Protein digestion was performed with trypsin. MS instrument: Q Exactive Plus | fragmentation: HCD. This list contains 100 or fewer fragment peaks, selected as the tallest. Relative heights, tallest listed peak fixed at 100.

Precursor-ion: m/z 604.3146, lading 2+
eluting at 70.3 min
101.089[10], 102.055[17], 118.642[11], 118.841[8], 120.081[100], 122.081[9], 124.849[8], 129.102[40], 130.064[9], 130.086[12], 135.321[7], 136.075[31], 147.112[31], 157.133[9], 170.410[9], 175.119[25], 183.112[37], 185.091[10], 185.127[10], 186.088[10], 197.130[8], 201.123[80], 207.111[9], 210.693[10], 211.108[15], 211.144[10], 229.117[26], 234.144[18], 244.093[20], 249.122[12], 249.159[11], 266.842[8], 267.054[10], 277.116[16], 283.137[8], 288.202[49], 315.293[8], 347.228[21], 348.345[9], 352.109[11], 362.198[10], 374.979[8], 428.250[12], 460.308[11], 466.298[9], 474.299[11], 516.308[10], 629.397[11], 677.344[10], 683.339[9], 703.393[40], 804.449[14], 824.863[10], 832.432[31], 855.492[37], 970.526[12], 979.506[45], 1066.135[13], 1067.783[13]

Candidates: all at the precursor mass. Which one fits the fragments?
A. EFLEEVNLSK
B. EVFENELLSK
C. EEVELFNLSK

Candidate B.

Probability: 0.99
Matched peaks:
- a1+, 102.055
- imm(F), 120.081
- y1-H2O+, 129.102
- y1-NH3+, 130.086
- y1+, 147.112
- a2+, 201.123
- b2-H2O+, 211.108
- b2+, 229.117
- y2+, 234.144
- int. EN, 244.093
- int. FE-CO, 249.122
- int. FE, 277.116
- y3+, 347.228
- y4+, 460.308
- y6+, 703.393
- y7+, 832.432
- y8+, 979.506